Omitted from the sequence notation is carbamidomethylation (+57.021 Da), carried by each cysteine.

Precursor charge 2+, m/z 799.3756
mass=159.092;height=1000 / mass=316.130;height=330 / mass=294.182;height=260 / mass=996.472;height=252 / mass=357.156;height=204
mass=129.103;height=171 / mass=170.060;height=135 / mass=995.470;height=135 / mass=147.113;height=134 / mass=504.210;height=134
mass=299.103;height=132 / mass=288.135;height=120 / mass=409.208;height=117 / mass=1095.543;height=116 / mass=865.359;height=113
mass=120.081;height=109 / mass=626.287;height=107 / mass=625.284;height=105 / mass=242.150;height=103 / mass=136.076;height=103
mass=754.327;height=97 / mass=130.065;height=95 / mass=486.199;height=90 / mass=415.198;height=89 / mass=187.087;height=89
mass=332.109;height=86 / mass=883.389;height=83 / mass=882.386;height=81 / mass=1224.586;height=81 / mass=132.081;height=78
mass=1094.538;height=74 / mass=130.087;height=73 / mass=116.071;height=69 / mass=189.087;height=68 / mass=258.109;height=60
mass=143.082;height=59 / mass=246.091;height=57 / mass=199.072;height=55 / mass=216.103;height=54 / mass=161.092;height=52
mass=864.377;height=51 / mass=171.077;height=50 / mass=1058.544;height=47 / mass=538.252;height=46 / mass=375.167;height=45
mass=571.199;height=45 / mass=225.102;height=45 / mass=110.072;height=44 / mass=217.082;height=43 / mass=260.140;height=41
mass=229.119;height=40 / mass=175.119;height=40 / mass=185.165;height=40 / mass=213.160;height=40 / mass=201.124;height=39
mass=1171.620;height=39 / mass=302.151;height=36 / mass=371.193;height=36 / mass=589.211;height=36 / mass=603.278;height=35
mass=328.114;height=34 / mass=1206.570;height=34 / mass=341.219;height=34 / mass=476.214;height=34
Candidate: STWEVIQESEDFK
Confidence: high
Molecular formula: C71H104N16O26 | Calculated mass: 1596.7308 Da | Precursor mass error: +3.7 ppm | Share of listed intensity explained: 71% | Bonds covered: 11 of 12 | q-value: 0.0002 | Organism: Mus musculus | Neutral mass: 1596.737 Da
Annotated peaks:
120.081 F immonium
129.103 y1-18
130.087 y1-17
147.113 y1
159.092 W immonium
161.092 a2
171.077 b2-18
185.165 int(VI-28)
189.087 b2
199.072 int(ES-18)
201.124 int(EV-28)
213.160 int(VI)
217.082 int(ES)
229.119 int(EV)
242.150 int(IQ)
258.109 int(QE)
260.140 int(TW-28)
288.135 int(TW)
294.182 y2
316.130 int(WE)
332.109 int(SED)
341.219 int(VIQ)
357.156 b3-18
371.193 int(IQE)
375.167 b3
409.208 y3
415.198 int(WEV)
476.214 a4
486.199 b4-18
504.210 b4
538.252 y4
603.278 b5
625.284 y5
754.327 y6
864.377 y7-18
865.359 y7-17
882.386 y7
883.389 y7 iso1
995.470 y8
1094.538 y9

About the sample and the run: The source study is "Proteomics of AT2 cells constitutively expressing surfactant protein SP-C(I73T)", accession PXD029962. The sample comes from Mus musculus. Experimental condition: strain: C57BL/6J; material: isolated lung alveolar type 2 cells; genotype: Sftpc I73T knock-in with Emc3 deletion in AT2 cells (I73T/CreERT;Emc3 flox/flox). Peptides were generated by digestion with trypsin. The mass spectrometer used was Q Exactive HF, with HCD as the fragmentation method.